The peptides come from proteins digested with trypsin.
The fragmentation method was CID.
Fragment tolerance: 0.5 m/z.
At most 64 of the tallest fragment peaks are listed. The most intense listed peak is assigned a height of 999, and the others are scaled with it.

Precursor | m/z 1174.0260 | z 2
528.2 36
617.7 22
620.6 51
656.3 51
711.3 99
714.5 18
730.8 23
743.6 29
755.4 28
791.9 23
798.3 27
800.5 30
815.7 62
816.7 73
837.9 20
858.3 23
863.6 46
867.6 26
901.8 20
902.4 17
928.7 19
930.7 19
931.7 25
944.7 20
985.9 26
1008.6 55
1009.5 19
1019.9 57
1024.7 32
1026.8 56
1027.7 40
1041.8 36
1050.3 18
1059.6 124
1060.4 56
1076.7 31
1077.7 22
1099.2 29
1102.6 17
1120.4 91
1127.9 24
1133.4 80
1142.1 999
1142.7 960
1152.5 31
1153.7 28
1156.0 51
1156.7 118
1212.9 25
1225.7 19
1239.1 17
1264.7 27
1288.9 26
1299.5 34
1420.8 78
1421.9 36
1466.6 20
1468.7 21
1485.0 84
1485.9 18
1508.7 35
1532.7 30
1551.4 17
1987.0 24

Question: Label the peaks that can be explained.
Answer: y(6) = 815.7, y(7) = 930.7, y(8) = 1059.6, y(11) = 1485.0, y(12)^2+ = 800.5, y(15)^2+ = 985.9, b(5) = 620.6, b(7) = 863.6, b(8) = 1026.8, b(10) = 1288.9, b(12) = 1532.7, y(8)-H2O = 1041.8, b(8)-H2O = 1008.6, b(9)-NH3 = 1156.7, b(8) iso1 = 1027.7, y(8) iso1 = 1060.4, y(11) iso1 = 1485.9

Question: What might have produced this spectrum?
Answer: TEFIEQDYM[+15.9949]DEDEIRIER (confidence 99%)